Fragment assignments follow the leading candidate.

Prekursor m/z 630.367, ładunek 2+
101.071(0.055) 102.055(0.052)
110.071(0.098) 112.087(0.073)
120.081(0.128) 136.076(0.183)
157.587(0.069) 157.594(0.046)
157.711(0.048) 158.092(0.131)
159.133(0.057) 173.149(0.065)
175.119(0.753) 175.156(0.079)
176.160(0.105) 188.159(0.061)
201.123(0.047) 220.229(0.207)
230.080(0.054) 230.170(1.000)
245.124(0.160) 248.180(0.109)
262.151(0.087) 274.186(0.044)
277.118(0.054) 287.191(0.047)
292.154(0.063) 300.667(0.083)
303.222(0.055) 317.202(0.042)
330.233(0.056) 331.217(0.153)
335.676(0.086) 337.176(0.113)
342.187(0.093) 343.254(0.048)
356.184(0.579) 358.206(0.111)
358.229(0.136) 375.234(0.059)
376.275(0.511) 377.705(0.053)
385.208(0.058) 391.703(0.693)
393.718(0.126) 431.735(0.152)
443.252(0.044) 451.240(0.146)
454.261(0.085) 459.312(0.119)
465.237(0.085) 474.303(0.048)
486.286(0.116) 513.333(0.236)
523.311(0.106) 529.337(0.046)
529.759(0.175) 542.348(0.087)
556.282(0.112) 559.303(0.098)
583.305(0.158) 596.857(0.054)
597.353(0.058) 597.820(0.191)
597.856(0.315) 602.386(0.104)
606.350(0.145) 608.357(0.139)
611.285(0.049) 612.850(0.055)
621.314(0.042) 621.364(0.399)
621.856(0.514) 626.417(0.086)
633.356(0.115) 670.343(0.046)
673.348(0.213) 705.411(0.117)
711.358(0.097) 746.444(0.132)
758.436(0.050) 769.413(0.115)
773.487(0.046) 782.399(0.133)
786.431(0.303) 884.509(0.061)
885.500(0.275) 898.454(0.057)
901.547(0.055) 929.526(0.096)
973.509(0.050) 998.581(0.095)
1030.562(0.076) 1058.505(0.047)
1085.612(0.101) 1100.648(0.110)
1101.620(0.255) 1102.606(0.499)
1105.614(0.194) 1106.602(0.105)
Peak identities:
y1	175.119
y2	262.151
y3	375.234
y4	474.303
b1	331.217
b3	559.303
b4	673.348
b5	786.431
b6	885.500
b7	998.581
b8	1085.612
y1-17	158.092
y2-17	245.124
y3-17	358.206
a1	303.222
a5	758.436
p-18^2+	621.364
p-17^2+	621.856
immonium R-17	112.087
whole tag	230.170
ID: [+229.1629]-TNNNIVLSR (high, 99%)
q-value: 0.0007 | From protein: Type IV pilus assembly protein PilM (DQK91_13395, A0A6P1ZGK6) | Protein positions: 258-266 | Species: Oceanidesulfovibrio marinus | Specificity: one end was not made by the enzyme | Residues the ladder does not order: none

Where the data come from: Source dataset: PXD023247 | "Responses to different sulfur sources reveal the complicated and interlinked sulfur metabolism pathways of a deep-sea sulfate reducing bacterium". The sample originates from Oceanidesulfovibrio marinus. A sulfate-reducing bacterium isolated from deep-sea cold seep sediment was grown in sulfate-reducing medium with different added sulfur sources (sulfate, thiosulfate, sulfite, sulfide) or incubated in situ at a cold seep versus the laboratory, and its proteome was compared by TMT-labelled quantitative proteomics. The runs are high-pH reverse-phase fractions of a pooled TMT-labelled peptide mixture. For digestion, trypsin was used. Precursors were fragmented using HCD; instrument: Q Exactive Plus.